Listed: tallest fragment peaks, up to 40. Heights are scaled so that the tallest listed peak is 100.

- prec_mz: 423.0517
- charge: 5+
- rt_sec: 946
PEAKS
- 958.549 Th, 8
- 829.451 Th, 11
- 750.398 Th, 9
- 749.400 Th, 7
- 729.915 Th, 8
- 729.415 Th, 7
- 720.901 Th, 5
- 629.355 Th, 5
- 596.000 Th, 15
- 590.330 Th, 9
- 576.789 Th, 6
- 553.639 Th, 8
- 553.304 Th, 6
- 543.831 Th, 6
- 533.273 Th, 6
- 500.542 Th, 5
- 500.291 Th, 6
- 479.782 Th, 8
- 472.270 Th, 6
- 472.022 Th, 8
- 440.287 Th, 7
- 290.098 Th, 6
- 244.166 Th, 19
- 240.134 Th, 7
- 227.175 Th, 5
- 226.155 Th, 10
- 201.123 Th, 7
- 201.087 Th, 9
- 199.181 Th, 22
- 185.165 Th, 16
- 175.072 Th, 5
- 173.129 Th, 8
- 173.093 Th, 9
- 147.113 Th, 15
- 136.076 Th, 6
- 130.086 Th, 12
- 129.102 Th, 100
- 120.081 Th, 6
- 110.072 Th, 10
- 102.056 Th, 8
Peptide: LLVKAEELEKPKETEKVK (prob. 90%)
Chemical formula: C95H167N23O30 | Calculated monoisotopic mass: 2110.2249 Da | Matched intensity: 56% | Bonds covered: 7 of 17 | Taxon: Homo sapiens | Stretches of unproven order: A5-E6, E7-E9, P11-V17
Annotated peaks: immonium E = 102.06, y1-H2O = 129.10, y1-NH3 = 130.09, y1 = 147.11, a2 = 199.18, b2 = 227.18, y8²⁺ = 479.78, y9²⁺ = 543.83, y14³⁺ = 553.30, y14³⁺+i = 553.64, y15³⁺ = 596.00, y12-NH3²⁺ = 720.90, y12²⁺ = 729.42, y12²⁺+i = 729.92, y14²⁺ = 829.45, y8 = 958.55

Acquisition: Organism of origin: Homo sapiens. Experimental condition: material: peripheral blood mononuclear cells; treatment: inflammatory stimulation plus dexamethasone; extract: cytoplasmic proteins. Enzyme: trypsin. Tandem mass spectra were obtained by HCD.